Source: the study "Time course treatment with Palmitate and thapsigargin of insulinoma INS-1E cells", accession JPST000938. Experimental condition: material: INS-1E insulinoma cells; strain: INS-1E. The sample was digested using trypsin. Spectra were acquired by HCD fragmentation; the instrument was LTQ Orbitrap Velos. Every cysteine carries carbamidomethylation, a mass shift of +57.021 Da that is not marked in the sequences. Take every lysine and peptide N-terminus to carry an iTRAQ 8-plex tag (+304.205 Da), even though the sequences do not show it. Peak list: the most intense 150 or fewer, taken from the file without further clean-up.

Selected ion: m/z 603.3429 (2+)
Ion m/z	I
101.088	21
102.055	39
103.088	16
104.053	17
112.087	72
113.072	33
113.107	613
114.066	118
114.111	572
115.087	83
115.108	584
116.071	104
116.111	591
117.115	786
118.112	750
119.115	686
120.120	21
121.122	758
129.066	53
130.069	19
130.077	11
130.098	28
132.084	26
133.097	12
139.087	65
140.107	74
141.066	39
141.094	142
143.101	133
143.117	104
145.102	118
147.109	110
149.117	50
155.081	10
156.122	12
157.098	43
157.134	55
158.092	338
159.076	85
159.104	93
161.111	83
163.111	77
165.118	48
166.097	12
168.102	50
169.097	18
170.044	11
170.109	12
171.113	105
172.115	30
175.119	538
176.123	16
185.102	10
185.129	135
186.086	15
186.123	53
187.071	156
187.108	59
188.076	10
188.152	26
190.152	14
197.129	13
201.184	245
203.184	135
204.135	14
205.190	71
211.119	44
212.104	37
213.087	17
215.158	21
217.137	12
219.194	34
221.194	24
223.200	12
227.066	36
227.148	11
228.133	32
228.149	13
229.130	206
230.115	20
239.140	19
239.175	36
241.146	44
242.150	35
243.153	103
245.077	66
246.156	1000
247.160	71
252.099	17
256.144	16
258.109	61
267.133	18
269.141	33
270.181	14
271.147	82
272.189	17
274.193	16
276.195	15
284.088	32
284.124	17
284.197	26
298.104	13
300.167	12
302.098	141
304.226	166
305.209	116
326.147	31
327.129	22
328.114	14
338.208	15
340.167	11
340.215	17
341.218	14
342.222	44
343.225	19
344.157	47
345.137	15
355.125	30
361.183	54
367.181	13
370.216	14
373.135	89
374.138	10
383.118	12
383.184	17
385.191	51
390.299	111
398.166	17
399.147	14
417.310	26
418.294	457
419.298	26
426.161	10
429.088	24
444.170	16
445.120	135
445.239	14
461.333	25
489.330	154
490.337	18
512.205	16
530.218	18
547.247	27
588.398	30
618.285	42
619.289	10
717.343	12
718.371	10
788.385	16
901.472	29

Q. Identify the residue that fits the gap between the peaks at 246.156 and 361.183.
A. Between the peaks lies a gap of 115.027, matching aspartate (D), for which the residue mass is 115.027.

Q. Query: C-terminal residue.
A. Arginine, i.e. R.

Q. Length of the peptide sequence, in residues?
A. 9 residues in total.

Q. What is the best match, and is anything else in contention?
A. LAVAGEDAR
How sure: 99%
Other possibilities: none found

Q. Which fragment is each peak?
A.
175.119,y(1) +R
246.156,y(2) +A
361.183,y(3) +D
547.247,y(5) +GE
618.285,y(6) +A
788.385,y(8) +AV
418.294,b(1) +L
489.330,b(2) +A
588.398,b(3) +V
158.092,y(1)-NH3
228.149,y(2)-H2O
229.130,y(2)-NH3
344.157,y(3)-NH3
530.218,y(5)-NH3
390.299,a(1)
228.133,internal VAG
242.150,internal AVA
258.109,internal AGE
284.088,internal GED-H2O
302.098,internal GED
373.135,internal AGED
102.055,Imm-E
112.087,Imm-R-NH3
305.209,whole tag
113.107,reporter
114.111,reporter
115.108,reporter
116.111,reporter
117.115,reporter
118.112,reporter
119.115,reporter
120.120,reporter
121.122,reporter
176.123,y(1) 13C
247.160,y(2) 13C
374.138,internal AGED 13C
419.298,b(1) 13C
490.337,b(2) 13C
619.289,y(6) 13C

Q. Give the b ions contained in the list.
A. b1, b2 and b3.

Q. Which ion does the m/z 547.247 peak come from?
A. m/z 547.247 is identified as y(5), representing the last 5 residues (GEDAR), charge 1+.